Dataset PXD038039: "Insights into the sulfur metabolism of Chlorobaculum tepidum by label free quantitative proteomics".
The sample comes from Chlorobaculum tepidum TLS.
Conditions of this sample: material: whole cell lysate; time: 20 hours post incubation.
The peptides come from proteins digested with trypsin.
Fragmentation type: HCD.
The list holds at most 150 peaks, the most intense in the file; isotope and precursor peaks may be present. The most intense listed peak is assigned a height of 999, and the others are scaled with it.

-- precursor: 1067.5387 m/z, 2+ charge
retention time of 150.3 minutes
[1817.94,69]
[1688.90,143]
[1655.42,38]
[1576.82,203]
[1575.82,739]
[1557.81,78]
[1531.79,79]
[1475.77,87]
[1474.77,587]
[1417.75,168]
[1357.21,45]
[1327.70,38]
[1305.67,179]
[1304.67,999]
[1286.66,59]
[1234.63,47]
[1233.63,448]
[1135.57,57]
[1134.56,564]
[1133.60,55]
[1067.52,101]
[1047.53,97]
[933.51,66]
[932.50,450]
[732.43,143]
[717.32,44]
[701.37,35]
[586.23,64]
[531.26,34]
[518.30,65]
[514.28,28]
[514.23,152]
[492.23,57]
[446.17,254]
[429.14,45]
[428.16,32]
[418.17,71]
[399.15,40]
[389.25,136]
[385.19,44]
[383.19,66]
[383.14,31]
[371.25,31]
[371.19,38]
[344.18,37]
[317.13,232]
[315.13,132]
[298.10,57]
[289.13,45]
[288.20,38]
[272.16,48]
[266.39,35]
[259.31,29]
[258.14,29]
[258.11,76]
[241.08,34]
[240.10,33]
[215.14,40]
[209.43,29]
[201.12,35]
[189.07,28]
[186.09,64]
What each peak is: 288.20 [y2 +IR], 389.25 [y3 +T], 518.30 [y4 +E], 732.43 [y6 +TL], 932.50 [y8 +AE], 1047.53 [y9 +D], 1134.56 [y10 +S], 1233.63 [y11 +V], 1304.67 [y12 +A], 1417.75 [y13 +I], 1474.77 [y14 +G], 1575.82 [y15 +T], 1688.90 [y16 +I], 1817.94 [y17 +E], 189.07 [b2 +MG], 317.13 [b3 +Q], 446.17 [b4 +E], 717.32 [b7 +ITG], 1286.66 [y12-H2O], 1557.81 [y15-H2O], 428.16 [b4-H2O], 429.14 [b4-NH3], 289.13 [a3], 418.17 [a4], 186.09 [internal-GQ], 215.14 [internal-IT], 240.10 [internal-QE-H2O], 258.11 [internal-QE], 258.14 [internal-AVS], 272.16 [internal-ITG], 315.13 [internal-GQE], 344.18 [internal-EIT], 371.19 [internal-QEI], 933.51 [y8 13C], 1135.57 [y10 13C], 1234.63 [y11 13C], 1305.67 [y12 13C], 1475.77 [y14 13C], 1576.82 [y15 13C]
Sequences that fit:
* MGQEITGIAVSDAETLETIR: 0.99
Formula: C89H152N24O34S | Theoretical neutral mass: 2133.0623 Da | Precursor mass error: +0.2 ppm | Bond coverage: 15 of 19 | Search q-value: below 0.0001 | Protein's organism: Chlorobaculum tepidum